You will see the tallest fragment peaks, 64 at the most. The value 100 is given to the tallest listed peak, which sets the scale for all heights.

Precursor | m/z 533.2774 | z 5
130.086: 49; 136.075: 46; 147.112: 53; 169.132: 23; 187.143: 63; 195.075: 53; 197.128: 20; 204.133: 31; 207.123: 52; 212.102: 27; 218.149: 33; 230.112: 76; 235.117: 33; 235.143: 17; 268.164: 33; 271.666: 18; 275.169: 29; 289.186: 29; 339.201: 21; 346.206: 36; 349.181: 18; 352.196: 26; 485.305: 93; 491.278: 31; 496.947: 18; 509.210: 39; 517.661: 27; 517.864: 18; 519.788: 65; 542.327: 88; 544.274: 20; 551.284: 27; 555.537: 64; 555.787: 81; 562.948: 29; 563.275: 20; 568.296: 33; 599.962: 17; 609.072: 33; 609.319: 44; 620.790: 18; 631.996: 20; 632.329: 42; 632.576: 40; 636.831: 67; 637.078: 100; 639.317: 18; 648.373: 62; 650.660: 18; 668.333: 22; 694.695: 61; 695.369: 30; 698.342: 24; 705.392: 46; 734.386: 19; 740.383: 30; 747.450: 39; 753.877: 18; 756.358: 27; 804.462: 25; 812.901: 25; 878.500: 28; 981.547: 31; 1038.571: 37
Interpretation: TQTIHSTYSHQQVIPH(+57.02)VYPVAAK
P(correct): 0.25
Lower-ranked matches: TQTIHSTYSHQQVIPHVYPVAAK(+57.02), 0.10
Too few site-determining ions to place the modification firmly.
Precursor neutral mass: 2661.351 Da
Assignments for the first candidate: 147.112 y_1, 218.149 y_2, 289.186 y_3, 485.305 y_5, 648.373 y_6, 1038.571 y_9, 519.788 y_9++, 631.996 y_16+++, 694.695 y_18+++, 740.383 y_19+++, 230.112 b_2, 668.333 b_6, 756.358 b_13++, 812.901 b_14++, 639.317 b_16+++, 130.086 y_1-NH3, 212.102 b_2-H2O, 268.164 internal PVA, 339.201 internal PVAA, 352.196 internal TIH, 136.075 immonium Y, 632.329 y_16+++ 13C

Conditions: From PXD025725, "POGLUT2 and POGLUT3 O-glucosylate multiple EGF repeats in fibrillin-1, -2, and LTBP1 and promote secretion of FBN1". The origin of the sample is Homo sapiens. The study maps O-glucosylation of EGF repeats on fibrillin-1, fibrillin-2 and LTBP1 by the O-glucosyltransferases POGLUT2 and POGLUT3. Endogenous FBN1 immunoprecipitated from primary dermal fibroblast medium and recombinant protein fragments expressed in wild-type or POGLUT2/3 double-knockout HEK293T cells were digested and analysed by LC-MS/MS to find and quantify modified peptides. The sample: strain: HEK293T; material: recombinant protein purified from conditioned medium; genotype: wild type; protein: LTBP1. The proteins underwent trypsin digestion. Fragmentation by HCD; spectra measured on Q Exactive.